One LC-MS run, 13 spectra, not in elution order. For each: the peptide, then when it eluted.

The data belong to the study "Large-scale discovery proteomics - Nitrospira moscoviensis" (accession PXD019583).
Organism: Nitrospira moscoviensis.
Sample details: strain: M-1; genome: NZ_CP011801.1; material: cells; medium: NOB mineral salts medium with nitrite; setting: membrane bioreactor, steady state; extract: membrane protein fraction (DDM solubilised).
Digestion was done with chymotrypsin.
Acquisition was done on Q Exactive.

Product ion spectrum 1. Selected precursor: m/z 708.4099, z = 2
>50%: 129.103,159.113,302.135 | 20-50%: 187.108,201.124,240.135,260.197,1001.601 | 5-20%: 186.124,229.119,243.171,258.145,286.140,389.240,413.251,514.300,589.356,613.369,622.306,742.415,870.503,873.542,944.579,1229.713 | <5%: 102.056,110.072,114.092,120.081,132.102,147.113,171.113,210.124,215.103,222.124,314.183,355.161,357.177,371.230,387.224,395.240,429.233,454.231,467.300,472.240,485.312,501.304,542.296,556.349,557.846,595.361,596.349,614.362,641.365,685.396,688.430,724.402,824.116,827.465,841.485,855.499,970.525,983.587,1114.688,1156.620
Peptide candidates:
- SVDLGAGKVTVEKL (99%)
Annotated peaks: 102.056: E immonium; 114.092: y_1-H2O; 132.102: y_1; 159.113: a_2; 171.113: internal LG; 186.124: internal GK; 187.108: b_2; 201.124: internal VT; 215.103: internal VD; 229.119: internal DL; 240.135: internal EK-H2O; 243.171: y_2-NH3; 258.145: internal EK; 260.197: y_2; 286.140: internal DLG; 302.135: b_3; 314.183: internal GAGK; 357.177: internal DLGA; 371.230: y_3-H2O; 389.240: y_3; 429.233: internal VTVE; 454.231: b_5-H2O; 472.240: b_5; 501.304: y_10^2+; 557.846: y_11^2+; 589.356: y_5; 688.430: y_6; 827.465: b_9; 873.542: y_8; 944.579: y_9; 983.587: y_10-H2O; 1001.601: y_10; 1114.688: y_11; 1156.620: b_12; 1229.713: y_12
Recorded at 21.2 min

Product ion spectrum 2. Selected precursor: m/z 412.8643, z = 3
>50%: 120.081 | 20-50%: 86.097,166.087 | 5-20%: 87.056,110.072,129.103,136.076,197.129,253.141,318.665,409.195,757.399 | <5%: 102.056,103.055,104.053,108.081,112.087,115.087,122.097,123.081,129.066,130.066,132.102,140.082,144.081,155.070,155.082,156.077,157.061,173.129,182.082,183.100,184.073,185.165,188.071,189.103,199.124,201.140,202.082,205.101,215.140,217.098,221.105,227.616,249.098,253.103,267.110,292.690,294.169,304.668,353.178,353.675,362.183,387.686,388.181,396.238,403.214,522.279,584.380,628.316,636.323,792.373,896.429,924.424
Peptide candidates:
- RHDINSSNFF (99%)
Annotated peaks: 86.097: L/I immonium; 87.056: N immonium; 110.072: H immonium; 112.087: R-NH3 immonium; 120.081: F immonium; 166.087: y_1; 184.073: internal NS-H2O; 202.082: internal NS; 205.101: b_3^2+; 294.169: b_2; 318.665: b_5^2+; 353.178: b_6-H2O^2+; 362.183: b_6^2+; 409.195: b_3; 522.279: b_4; 636.323: b_5; 792.373: b_7-H2O; 924.424: b_8
Recorded at 18.5 min

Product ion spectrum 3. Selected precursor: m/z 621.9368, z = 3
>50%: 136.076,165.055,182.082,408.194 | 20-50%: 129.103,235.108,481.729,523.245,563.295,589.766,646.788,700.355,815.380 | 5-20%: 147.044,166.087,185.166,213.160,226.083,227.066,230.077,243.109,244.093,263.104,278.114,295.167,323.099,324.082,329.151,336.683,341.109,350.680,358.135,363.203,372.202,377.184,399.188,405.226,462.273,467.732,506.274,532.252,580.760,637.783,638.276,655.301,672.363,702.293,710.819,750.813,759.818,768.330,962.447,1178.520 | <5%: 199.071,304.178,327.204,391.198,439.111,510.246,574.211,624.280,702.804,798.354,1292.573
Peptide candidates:
- RFTTGHDFTDNQDFY (99%)
Annotated peaks: 136.076: Y immonium; 182.082: y_1; 230.077: internal DN; 235.108: internal DF-CO; 243.109: internal NQ; 244.093: internal QD; 263.104: internal DF; 304.178: b_2; 329.151: y_2; 350.680: b_6^2+; 358.135: internal DNQ; 399.188: b_7-H2O^2+; 405.226: b_3; 408.194: b_7^2+; 481.729: b_8^2+; 506.274: b_4; 523.245: b_9-H2O^2+; 532.252: b_9^2+; 563.295: b_5; 580.760: b_10-H2O^2+; 589.766: b_10^2+; 637.783: b_11-H2O^2+; 638.276: b_11-NH3^2+; 646.788: b_11^2+; 672.363: a_6; 700.355: b_6; 710.819: b_12^2+; 759.818: b_13-NH3^2+; 768.330: b_13^2+; 798.354: b_7-NH3; 815.380: b_7; 962.447: b_8; 1178.520: b_10; 1292.573: b_11
Recorded at 24.3 min

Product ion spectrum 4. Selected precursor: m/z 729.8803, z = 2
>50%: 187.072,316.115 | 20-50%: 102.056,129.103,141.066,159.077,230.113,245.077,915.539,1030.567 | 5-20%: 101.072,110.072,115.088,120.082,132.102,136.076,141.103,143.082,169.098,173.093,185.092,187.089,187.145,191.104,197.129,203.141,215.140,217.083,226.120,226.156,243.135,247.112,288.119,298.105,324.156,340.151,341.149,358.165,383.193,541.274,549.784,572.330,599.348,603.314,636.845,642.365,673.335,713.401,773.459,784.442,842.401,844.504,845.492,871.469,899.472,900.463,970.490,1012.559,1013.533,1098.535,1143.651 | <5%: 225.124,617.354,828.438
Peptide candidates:
- ADELDAARKQTGAL (99%)
Annotated peaks: 101.072: Q immonium; 102.056: E immonium; 115.088: internal AA-CO; 132.102: y_1; 143.082: internal AA; 159.077: a_2; 187.072: b_2; 203.141: y_2; 215.140: internal EL-CO; 217.083: internal DE-CO; 225.124: internal EL-H2O; 230.113: internal QT; 243.135: internal EL; 245.077: internal DE; 288.119: a_3; 298.105: b_3-H2O; 316.115: b_3; 340.151: internal DEL-H2O; 358.165: internal DEL; 541.274: b_10-NH3^2+; 549.784: b_10^2+; 572.330: y_11^2+; 599.348: y_6-H2O; 636.845: y_12^2+; 773.459: y_7; 842.401: b_8; 844.504: y_8; 915.539: y_9; 970.490: b_9; 1012.559: y_10-H2O; 1013.533: y_10-NH3; 1030.567: y_10; 1143.651: y_11
Recorded at 18.1 min

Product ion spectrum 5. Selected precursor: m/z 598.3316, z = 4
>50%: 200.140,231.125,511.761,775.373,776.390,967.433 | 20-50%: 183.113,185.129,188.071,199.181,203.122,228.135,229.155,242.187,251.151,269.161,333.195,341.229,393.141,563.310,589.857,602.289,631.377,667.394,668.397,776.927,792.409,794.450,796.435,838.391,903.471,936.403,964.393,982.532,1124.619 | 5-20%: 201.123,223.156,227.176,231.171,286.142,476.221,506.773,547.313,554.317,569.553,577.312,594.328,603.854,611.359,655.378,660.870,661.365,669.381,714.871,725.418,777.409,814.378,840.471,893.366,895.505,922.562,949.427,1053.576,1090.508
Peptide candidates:
- GADRFIDKHLIAASVEERIHL (99%)
Annotated peaks: 251.151: y_2-H2O; 269.161: y_2; 511.761: b_9-H2O^2+; 577.312: b_10^2+; 660.870: b_12-NH3^2+; 667.394: y_5; 669.381: b_12^2+; 775.373: b_7; 796.435: y_6; 895.505: y_7; 903.471: b_8; 982.532: y_8; 1053.576: y_9; 1124.619: y_10
Recorded at 28.4 min

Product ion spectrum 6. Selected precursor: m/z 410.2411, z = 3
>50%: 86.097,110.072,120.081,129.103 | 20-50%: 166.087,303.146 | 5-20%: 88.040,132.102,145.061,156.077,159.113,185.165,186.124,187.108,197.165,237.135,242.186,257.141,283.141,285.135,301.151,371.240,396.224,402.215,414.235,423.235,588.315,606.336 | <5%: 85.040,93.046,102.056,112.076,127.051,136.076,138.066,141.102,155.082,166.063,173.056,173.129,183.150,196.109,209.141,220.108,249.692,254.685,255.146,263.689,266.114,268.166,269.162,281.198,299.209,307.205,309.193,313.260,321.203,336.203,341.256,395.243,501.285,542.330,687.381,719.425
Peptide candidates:
- DGKLKVSVVHF (99%)
Annotated peaks: 86.097: L/I immonium; 88.040: a_1; 110.072: H immonium; 120.081: F immonium; 145.061: a_2; 159.113: internal VS-CO; 166.087: y_1; 173.056: b_2; 186.124: internal GK; 187.108: internal VS; 209.141: internal VH-CO; 237.135: internal VH; 242.186: internal KL; 283.141: b_3-H2O; 285.135: y_2-H2O; 299.209: internal GKL; 301.151: b_3; 303.146: y_2; 321.203: b_6^2+; 336.203: internal VVH; 341.256: internal LKV; 396.224: b_4-H2O; 402.215: y_3; 414.235: b_4; 423.235: internal SVVH; 501.285: y_4; 542.330: b_5; 588.315: y_5; 687.381: y_6
Recorded at 18.3 min

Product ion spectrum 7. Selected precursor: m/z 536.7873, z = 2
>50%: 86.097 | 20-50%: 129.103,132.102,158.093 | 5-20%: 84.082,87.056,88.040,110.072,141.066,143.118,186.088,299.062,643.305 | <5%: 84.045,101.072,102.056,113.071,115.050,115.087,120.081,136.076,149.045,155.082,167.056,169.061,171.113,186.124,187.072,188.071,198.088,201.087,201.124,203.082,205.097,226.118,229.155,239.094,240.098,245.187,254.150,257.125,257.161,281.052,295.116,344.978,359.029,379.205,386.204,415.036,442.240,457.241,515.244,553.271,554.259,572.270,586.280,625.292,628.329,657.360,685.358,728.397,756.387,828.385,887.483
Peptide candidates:
- NAAGKEAEGIL (99%)
Annotated peaks: 84.045: E-H2O immonium; 84.082: K-NH3 immonium; 86.097: L/I immonium; 87.056: a_1; 102.056: E immonium; 132.102: y_1; 143.118: internal GI-CO; 158.093: a_2; 169.061: b_2-NH3; 171.113: internal GI; 186.088: b_2; 186.124: internal GK; 187.072: internal EG; 201.087: internal EA; 240.098: b_3-NH3; 245.187: y_2; 257.125: b_3; 257.161: internal AGK; 386.204: internal AGKE; 442.240: b_5; 553.271: b_6-H2O; 554.259: b_6-NH3; 625.292: b_7-NH3; 828.385: b_9; 887.483: y_9
Recorded at 16.1 min

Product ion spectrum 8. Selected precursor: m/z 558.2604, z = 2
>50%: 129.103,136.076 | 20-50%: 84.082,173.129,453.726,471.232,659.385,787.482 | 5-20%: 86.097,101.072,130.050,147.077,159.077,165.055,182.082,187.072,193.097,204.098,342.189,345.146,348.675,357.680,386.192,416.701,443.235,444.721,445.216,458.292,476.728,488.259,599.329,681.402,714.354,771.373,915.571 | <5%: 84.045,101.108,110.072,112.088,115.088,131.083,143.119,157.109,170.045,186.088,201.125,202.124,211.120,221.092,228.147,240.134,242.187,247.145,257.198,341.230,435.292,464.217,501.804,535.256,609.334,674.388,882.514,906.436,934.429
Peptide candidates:
- RGGAEKDGYY (99%)
Annotated peaks: 84.045: E-H2O immonium; 84.082: K-NH3 immonium; 101.108: K immonium; 112.088: R-NH3 immonium; 136.076: Y immonium; 182.082: y_1; 186.088: internal GGA; 342.189: b_4; 345.146: y_2; 348.675: b_7-H2O^2+; 357.680: b_7^2+; 386.192: b_8^2+; 443.235: a_5; 464.217: internal KDGY; 471.232: b_5; 599.329: b_6; 714.354: b_7; 771.373: b_8
Recorded at 6.2 min

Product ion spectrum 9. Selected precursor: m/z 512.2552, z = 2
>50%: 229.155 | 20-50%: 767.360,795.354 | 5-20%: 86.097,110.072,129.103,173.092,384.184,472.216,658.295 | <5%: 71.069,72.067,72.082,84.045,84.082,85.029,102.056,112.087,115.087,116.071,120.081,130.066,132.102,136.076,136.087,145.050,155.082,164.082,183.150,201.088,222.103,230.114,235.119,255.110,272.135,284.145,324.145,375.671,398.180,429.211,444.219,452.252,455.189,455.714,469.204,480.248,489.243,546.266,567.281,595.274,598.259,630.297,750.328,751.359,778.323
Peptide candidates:
- AEDRWHPL (99%)
Annotated peaks: 84.045: E-H2O immonium; 86.097: L/I immonium; 102.056: E immonium; 110.072: H immonium; 112.087: R-NH3 immonium; 132.102: y_1; 173.092: a_2; 201.088: b_2; 229.155: y_2; 235.119: internal HP; 272.135: internal DR; 324.145: internal WH; 398.180: b_6^2+; 444.219: a_4; 455.189: b_4-NH3; 472.216: b_4; 480.248: internal RWH; 595.274: internal DRWH; 630.297: a_5; 658.295: b_5; 767.360: a_6; 778.323: b_6-NH3; 795.354: b_6
Recorded at 14.7 min

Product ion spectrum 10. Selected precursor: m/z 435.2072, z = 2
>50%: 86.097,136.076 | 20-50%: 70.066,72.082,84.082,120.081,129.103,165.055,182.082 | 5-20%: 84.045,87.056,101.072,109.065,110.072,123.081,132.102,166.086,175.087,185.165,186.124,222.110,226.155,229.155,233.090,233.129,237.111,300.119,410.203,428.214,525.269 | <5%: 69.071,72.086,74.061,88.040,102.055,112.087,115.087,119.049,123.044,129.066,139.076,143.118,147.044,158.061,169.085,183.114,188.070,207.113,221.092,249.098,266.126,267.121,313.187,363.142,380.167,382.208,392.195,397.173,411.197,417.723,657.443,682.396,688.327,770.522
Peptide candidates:
- KPSDPYY (99%)
Annotated peaks: 70.066: P immonium; 84.082: K-NH3 immonium; 88.040: D immonium; 136.076: Y immonium; 182.082: y_1; 226.155: b_2; 300.119: internal PSD; 313.187: b_3; 397.173: internal PSDP; 410.203: b_4-H2O; 428.214: b_4; 525.269: b_5; 688.327: b_6
Recorded at 11.3 min

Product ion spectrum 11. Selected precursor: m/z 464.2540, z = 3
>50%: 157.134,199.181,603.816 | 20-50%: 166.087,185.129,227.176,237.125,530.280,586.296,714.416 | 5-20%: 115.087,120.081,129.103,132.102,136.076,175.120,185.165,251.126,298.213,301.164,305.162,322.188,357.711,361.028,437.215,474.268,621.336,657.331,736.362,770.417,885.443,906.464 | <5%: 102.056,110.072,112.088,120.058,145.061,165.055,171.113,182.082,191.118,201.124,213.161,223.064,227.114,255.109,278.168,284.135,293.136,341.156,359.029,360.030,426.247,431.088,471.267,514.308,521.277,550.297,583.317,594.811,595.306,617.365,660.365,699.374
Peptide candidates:
- AIGSRGLDALDRF (99%)
Annotated peaks: 112.088: R-NH3 immonium; 120.081: F immonium; 145.061: internal GS; 157.134: a_2; 166.087: y_1; 171.113: internal IG; 185.129: b_2; 301.164: internal GSR; 305.162: y_2-NH3; 322.188: y_2; 437.215: y_3; 550.297: y_4; 594.811: y_11-H2O^2+; 595.306: y_11-NH3^2+; 603.816: y_11^2+; 621.336: y_5; 660.365: y_12^2+; 736.362: y_6; 770.417: b_8; 906.464: y_8
Recorded at 24.8 min

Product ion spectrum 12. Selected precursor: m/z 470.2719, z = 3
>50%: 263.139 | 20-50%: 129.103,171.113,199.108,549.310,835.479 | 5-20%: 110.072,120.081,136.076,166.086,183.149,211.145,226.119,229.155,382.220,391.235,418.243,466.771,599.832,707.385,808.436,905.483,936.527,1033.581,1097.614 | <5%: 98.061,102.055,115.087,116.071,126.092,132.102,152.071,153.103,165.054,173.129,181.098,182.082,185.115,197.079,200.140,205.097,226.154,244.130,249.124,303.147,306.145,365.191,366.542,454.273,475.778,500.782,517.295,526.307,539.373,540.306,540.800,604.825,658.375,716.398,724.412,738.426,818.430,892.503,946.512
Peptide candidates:
- IPTPQRPIDKPF (99%)
Annotated peaks: 120.081: F immonium; 166.086: y_1; 183.149: a_2; 211.145: b_2; 263.139: y_2; 366.542: y_9^3+; 382.220: internal PQR; 391.235: y_3; 500.782: y_8^2+; 540.306: y_9-H2O^2+; 540.800: y_9-NH3^2+; 549.310: y_9^2+; 599.832: y_10^2+; 707.385: internal PQRPID; 716.398: y_6; 1097.614: y_9
Recorded at 19.7 min

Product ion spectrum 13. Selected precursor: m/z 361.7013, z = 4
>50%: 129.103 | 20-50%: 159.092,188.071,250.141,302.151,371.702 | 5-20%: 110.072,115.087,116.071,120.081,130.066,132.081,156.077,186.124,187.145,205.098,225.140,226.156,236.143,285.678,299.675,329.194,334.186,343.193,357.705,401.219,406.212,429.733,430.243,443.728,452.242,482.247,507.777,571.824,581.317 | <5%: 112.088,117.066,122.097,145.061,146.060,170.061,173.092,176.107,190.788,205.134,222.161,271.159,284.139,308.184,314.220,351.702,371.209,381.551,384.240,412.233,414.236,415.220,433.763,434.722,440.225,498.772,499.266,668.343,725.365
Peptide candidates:
- RRGEVSGSGKKPW (99%)
Annotated peaks: 112.088: R-NH3 immonium; 117.066: internal SG-CO; 145.061: internal SG; 159.092: W immonium; 186.124: internal GK; 205.098: y_1; 226.156: internal KP; 250.141: b_4^2+; 271.159: y_4-NH3^2+; 284.139: y_2-H2O; 299.675: b_5^2+; 302.151: y_2; 308.184: y_5^2+; 314.220: internal GKK; 334.186: b_6-H2O^2+; 343.193: b_6^2+; 351.702: y_6^2+; 371.209: y_7-H2O^2+; 371.702: b_7^2+; 381.551: b_11^3+; 406.212: b_8-H2O^2+; 412.233: y_3-H2O; 415.220: b_8^2+; 430.243: y_3; 434.722: b_9-H2O^2+; 443.728: b_9^2+; 482.247: b_4-NH3; 498.772: b_10-H2O^2+; 507.777: b_10^2+; 571.824: b_11^2+; 581.317: b_5-NH3; 668.343: b_6-NH3; 725.365: b_7-NH3
Recorded at 8.8 min